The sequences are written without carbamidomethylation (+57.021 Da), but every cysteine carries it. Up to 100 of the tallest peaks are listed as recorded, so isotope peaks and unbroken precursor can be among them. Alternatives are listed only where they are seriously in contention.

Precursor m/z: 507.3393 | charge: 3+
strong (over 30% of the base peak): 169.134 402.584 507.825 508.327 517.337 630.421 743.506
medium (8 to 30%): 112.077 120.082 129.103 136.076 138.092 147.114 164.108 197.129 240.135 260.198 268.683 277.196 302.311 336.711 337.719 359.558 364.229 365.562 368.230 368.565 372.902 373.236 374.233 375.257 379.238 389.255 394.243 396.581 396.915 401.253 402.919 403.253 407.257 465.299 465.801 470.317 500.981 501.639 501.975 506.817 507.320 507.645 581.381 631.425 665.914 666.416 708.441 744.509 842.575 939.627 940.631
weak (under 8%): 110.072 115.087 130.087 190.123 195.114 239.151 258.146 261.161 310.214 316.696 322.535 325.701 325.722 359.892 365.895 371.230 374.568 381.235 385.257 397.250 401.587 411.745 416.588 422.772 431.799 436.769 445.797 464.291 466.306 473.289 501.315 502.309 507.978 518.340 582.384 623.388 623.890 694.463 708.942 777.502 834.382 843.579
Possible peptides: {"KQKPVPVLLGSLLK": "99%"}
Modifications: none
Explained intensity: 30%
Neutral mass: 1518.996 Da
Matched peaks:
- b2-H2O++, 120.082
- y1-H2O, 129.103
- y1-NH3, 130.087
- y1, 147.114
- b2-H2O, 239.151
- b2-NH3, 240.135
- int. LGS, 258.146
- y2, 260.198
- int. PVL, 310.214
- b3-NH3, 368.230
- int. LLGS, 371.230
- b3, 385.257
- b7++, 389.255
- b8++, 445.797
- y9++, 470.317
- y5, 517.337
- y5 M+1, 518.340
- b5, 581.381
- b5 M+1, 582.384
- y6, 630.421
- y6 M+1, 631.425
- y7, 743.506
- y7 M+1, 744.509
- b7, 777.502
- y8, 842.575
- y8 M+1, 843.579
- y9, 939.627
- y9 M+1, 940.631

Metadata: Organism(s): Bos taurus. Sample details: material: in vitro matured oocytes (pool of 200). Proteins were digested with trypsin. For these measurements the instrument was Q Exactive.